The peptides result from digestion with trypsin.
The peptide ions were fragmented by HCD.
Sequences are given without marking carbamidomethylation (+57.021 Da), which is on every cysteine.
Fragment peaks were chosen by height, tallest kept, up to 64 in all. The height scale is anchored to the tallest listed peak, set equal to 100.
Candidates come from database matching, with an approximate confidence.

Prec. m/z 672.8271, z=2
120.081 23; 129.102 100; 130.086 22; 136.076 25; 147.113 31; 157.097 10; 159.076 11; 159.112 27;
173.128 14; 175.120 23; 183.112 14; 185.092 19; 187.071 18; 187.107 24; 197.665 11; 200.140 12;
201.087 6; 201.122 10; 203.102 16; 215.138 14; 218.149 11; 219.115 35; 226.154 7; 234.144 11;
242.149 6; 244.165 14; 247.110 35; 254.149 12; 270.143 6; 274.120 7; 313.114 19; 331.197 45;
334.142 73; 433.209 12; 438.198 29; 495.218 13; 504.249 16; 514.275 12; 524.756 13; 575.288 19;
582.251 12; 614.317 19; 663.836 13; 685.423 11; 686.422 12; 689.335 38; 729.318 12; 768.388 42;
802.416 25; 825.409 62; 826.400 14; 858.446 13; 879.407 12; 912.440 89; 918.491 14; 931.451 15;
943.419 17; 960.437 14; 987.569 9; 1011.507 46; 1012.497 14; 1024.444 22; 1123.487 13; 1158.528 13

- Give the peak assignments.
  {"y1": 147.113, "y2": 234.144, "y3": 331.197, "y6": 614.317, "y8": 768.388, "y9": 825.409, "y10": 912.440, "y11": 1011.507, "b2": 187.107, "b3": 334.142, "b4": 433.209, "y1-H2O": 129.102, "y1-NH3": 130.086, "b3-CH4SO": 270.143, "a2": 159.112, "int PGPAD": 438.198}

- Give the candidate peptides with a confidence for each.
  SVM[Oxidation]VSGPGPADPSK 99%

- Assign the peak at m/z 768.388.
  The peak at m/z 768.388 comes from y8, that is, the last 8 residues (PGPADPSK), charge 1+.